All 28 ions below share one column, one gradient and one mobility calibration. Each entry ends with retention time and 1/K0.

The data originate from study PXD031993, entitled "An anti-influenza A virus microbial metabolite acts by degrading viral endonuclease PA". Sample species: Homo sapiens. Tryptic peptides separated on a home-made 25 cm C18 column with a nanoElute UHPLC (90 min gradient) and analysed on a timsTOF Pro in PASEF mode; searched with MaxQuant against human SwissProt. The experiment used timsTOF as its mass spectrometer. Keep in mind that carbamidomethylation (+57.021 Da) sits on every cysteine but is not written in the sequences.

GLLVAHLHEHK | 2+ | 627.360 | 11.9 min | 0.989
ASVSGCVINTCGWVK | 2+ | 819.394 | 47.2 min | 1.061
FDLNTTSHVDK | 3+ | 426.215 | 20.9 min | 0.769
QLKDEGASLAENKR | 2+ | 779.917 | 9.3 min | 1.062
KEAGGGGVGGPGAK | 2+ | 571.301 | 6.5 min | 0.881
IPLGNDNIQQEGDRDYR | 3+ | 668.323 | 26.8 min | 0.926
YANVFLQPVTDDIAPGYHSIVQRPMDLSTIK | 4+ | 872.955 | 73.9 min | 1.014
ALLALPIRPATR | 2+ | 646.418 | 51.0 min | 0.994
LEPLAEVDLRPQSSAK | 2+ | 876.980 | 43.3 min | 1.153
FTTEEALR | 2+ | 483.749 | 21.8 min | 0.855
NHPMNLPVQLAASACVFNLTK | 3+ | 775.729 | 73.9 min | 0.938
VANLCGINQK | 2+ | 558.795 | 18.5 min | 0.887
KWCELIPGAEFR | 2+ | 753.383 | 52.6 min | 1.026
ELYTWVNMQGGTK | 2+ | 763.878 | 51.1 min | 1.031
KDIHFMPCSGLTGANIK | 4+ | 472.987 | 38.6 min | 0.815
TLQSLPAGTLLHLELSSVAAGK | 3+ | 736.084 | 76.1 min | 0.935
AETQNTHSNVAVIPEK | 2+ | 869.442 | 16.2 min | 1.095
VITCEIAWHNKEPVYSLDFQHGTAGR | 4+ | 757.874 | 48.3 min | 0.998
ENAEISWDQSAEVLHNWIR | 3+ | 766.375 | 75.4 min | 0.987
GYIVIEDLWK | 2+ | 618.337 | 75.9 min | 0.918
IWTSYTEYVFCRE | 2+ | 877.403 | 65.4 min | 1.103
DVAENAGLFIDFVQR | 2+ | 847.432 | 80.4 min | 1.075
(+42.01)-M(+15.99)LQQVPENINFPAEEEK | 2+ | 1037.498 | 62.3 min | 1.223
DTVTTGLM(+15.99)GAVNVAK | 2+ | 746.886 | 46.8 min | 1.025
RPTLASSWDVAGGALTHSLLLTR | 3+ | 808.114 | 70.2 min | 1.067
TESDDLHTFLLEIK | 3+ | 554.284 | 67.6 min | 0.847
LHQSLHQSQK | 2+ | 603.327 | 5.8 min | 0.943
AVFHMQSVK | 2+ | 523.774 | 19.2 min | 0.862